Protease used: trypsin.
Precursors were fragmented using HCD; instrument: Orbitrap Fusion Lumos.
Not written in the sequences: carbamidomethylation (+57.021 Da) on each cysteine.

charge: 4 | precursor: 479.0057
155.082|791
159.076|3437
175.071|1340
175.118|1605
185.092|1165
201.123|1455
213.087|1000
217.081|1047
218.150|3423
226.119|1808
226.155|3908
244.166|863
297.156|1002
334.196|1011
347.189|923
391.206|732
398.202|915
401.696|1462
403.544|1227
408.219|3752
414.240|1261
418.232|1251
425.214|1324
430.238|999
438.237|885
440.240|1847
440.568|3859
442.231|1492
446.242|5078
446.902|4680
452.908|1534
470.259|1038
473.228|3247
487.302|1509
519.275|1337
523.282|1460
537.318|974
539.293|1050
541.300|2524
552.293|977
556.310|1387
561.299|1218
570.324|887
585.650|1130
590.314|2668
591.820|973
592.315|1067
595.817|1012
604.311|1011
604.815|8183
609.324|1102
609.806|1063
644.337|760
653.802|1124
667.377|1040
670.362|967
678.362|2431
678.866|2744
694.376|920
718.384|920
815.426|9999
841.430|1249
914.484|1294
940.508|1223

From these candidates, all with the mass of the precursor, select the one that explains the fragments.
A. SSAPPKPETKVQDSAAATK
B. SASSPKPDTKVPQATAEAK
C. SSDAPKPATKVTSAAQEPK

B, SASSPKPDTKVPQATAEAK.

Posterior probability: 99%
Peaks accounted for: 159.076 [b2] | 201.123 [y2-NH3] | 218.150 [y2] | 297.156 [int PQA] | 347.189 [y3] | 398.202 [int PQAT] | 408.219 [y8++] | 418.232 [y4] | 438.237 [int PKPD] | 442.231 [int KPDT] | 519.275 [y5] | 541.300 [int PDTKV] | 585.650 [y17+++] | 590.314 [y6] | 609.324 [y18+++] | 667.377 [int PKPDTK] | 678.362 [y13++] | 678.866 [y13++ isotope] | 718.384 [y7] | 815.426 [y8] | 914.484 [y9]